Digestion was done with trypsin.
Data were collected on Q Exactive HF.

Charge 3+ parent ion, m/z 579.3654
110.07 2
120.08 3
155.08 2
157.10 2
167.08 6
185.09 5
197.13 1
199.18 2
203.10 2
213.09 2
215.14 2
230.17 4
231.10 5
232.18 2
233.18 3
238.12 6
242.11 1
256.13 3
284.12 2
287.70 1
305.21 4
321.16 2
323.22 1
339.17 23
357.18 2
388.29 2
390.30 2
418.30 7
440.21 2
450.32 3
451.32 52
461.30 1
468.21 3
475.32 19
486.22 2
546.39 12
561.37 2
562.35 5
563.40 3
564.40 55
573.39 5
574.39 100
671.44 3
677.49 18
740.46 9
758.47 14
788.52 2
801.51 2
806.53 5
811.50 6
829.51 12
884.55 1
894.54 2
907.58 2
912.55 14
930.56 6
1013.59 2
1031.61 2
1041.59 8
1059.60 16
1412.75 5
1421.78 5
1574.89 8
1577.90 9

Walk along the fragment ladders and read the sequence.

The precursor, m/z 579.3654 with charge state 3+, has neutral mass 1735.074 Da.

With water plus a proton (19.018) as the starting point, the y ladder from the C-terminus reads:
y1 451.32: +432.30 = K(+304.21)
y2 564.40: +113.08 = L/I
y3 677.49: +113.09 = L/I
y4 806.53: +129.04 = E
y5 907.58: +101.05 = T
MH+ minus the last y ion: 828.50 = an unresolved gap

b series (read from the N-terminus; start 1.007, a proton):
b1 418.30: +417.29 = L/I with the terminal +304.21
b2 475.32: +57.02 = G
b3 574.39: +99.07 = V
b4 671.44: +97.05 = P
b5 758.47: +87.03 = S
b6 829.51: +71.04 = A
b7 930.56: +101.05 = T
b8 1059.60: +129.04 = E
What remains between the final b ion and the whole peptide (MH+, less water)? 658.47 = an unresolved gap

So the match is (+304.21)-IGVPSATEIIK(+304.21), and its mass works out to 1735.074 Da. The ladders do not distinguish L from I.

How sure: firm
Annotation: 451.32 (y1), 564.40 (y2), 677.49 (y3), 806.53 (y4), 907.58 (y5), 418.30 (b1), 475.32 (b2), 574.39 (b3), 671.44 (b4), 758.47 (b5), 829.51 (b6), 930.56 (b7), 1059.60 (b8), 788.52 (y4-H2O), 740.46 (b5-H2O), 811.50 (b6-H2O), 912.55 (b7-H2O), 1041.59 (b8-H2O), 390.30 (a1), 546.39 (a3), 801.51 (a6), 1031.61 (a8), 157.10 (GV internal), 167.08 (PS-H2O internal), 185.09 (PS internal), 197.13 (VP internal), 203.10 (TE-CO internal), 213.09 (TE-H2O internal), 231.10 (TE internal), 238.12 (PSA-H2O internal), 256.13 (PSA internal), 357.18 (PSAT internal), 486.22 (PSATE internal), 305.21 (intact tag)